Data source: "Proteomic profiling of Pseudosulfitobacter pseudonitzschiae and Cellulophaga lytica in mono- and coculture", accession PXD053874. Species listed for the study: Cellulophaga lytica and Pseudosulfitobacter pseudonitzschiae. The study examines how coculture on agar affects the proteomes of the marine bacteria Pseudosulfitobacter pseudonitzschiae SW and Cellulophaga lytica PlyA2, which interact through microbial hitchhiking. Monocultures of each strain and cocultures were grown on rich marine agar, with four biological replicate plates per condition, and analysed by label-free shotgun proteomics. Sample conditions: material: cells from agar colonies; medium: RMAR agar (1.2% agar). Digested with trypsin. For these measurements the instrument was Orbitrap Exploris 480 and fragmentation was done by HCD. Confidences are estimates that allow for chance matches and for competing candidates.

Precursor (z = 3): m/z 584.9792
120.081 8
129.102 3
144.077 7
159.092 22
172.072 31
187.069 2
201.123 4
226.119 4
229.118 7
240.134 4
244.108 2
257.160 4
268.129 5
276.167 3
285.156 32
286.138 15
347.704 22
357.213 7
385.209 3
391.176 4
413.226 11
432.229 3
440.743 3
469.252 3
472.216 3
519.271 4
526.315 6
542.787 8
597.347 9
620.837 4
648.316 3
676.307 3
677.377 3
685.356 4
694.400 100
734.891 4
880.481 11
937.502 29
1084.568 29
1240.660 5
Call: NGIVEGVFGWPAIHTR
Certainty: very high
Formula: C81H121N23O21
Monoisotopic mass: 1751.9107 Da
Explained intensity: 93%
Organism: Cellulophaga lytica
Neutral mass: 1751.916 Da
Fragment assignments:
- immonium F, 120.081
- a2, 144.077
- immonium W, 159.092
- b2, 172.072
- internal-VE-CO, 201.123
- internal-VE, 229.118
- internal-GW, 244.108
- a3, 257.160
- b3-NH3, 268.129
- y2, 276.167
- b3, 285.156
- internal-VEG, 286.138
- y6++, 347.704
- internal-VEGV, 385.209
- internal-FGW, 391.176
- y3, 413.226
- y7-NH3++, 432.229
- y7++, 440.743
- y8++, 469.252
- y4, 526.315
- y9++, 542.787
- y5, 597.347
- y11++, 620.837
- y6-NH3, 677.377
- y12++, 685.356
- y6, 694.400
- y13++, 734.891
- y7, 880.481
- y8, 937.502
- y9, 1084.568
- y11, 1240.660